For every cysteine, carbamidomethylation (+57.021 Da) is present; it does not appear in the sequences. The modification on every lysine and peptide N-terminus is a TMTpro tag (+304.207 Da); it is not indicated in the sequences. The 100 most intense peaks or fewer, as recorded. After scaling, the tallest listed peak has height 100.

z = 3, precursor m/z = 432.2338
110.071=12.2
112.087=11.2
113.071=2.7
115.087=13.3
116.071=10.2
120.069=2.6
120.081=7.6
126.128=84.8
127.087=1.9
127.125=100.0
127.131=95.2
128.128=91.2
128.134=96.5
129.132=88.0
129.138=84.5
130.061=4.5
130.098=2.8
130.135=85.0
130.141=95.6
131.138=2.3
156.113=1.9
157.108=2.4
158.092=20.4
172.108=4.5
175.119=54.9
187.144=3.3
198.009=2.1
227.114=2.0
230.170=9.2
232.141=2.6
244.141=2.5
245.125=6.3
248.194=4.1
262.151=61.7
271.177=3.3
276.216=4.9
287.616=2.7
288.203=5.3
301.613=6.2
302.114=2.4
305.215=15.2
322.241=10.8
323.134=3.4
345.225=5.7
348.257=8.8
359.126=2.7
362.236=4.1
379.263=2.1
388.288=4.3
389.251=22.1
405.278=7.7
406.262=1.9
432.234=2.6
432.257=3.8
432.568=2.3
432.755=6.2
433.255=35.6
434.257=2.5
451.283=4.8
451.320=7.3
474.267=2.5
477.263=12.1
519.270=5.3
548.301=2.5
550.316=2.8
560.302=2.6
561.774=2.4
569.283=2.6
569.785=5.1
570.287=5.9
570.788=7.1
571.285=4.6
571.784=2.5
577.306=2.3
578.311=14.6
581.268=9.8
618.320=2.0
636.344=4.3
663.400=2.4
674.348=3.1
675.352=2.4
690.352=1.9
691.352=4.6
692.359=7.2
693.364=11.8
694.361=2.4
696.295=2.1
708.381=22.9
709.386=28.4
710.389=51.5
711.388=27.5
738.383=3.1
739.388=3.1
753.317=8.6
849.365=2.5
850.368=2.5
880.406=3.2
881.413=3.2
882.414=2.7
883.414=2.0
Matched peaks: reporter ion 127.125 | reporter ion 128.134 | reporter ion 130.141 | reporter ion 127.131 | reporter ion 128.128 | reporter ion 129.132 | reporter ion 130.135 | reporter ion 126.128 | reporter ion 129.138 | y1 175.119 | y1-NH3 158.092 | tag ion 305.215 | immonium R-NH3 112.087 | y3 345.225 | y6 674.348 | prec+++ 432.234 | y2 232.141 | y4 474.267 | y6 iso1 675.352 | y1-H2O 157.108 | prec+++ iso1 432.568 | reporter ion 131.138
Best hit: CRAEELGR
Estimated confidence: 90%
Not ruled out: nothing close
Modifications: only the fixed ones
Elemental formula: C46[13C]7H92N16[15N]2O17S
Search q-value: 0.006
Measured neutral mass: 1293.680 Da
Order not shown by the fragments: C1-R2, A3-E4

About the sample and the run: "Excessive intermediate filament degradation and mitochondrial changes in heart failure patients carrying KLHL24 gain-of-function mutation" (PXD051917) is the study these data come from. The sample comes from Homo sapiens. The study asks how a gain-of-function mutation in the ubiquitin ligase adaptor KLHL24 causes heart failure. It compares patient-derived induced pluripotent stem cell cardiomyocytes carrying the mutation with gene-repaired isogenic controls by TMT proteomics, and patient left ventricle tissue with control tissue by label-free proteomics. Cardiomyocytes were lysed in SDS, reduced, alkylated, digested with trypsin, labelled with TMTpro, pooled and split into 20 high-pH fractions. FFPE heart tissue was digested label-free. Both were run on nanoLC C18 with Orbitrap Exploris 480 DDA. The proteins underwent trypsin digestion. The mass spectrometer used was Orbitrap Exploris 480, with HCD as the fragmentation method.